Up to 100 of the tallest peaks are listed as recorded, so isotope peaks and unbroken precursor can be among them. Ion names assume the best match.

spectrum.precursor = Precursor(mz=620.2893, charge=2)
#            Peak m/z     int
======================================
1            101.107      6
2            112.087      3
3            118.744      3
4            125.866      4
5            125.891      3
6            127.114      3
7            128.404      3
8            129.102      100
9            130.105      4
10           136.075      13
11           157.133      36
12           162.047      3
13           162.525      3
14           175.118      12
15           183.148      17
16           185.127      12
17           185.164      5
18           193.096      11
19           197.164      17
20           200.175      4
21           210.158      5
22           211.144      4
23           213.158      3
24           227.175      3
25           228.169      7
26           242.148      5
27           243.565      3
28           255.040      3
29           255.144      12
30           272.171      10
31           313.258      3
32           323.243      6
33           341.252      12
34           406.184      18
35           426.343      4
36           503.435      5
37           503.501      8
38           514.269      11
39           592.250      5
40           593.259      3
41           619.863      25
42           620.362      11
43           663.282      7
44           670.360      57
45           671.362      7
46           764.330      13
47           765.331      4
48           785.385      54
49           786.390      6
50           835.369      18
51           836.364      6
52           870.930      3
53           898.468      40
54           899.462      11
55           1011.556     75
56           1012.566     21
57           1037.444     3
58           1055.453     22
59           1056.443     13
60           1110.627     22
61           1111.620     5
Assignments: 175.118 (y1+ +R) | 406.184 (y3+ +C(+71.04)G) | 592.250 (y5+ +AD) | 663.282 (y6+ +A) | 764.330 (y7+ +T) | 835.369 (y8+ +A) | 1055.453 (y10+ +GY) | 185.127 (b2+ +AI) | 242.148 (b3+ +G) | 1037.444 (y10-H2O+) | 157.133 (a2+) | 112.087 (imm R-NH3) | 136.075 (imm Y) | 593.259 (y5+ isotope) | 765.331 (y7+ isotope)
Peptide call: AIGYATAADC(+71.04)GR
Probability correct: 0.75
Other candidates: -

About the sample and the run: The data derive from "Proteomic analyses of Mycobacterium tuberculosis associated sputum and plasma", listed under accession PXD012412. Species listed for the study: Mycobacterium tuberculosis and Homo sapiens. Proteolysis: trypsin. Instrument: Q Exactive; fragmentation: HCD.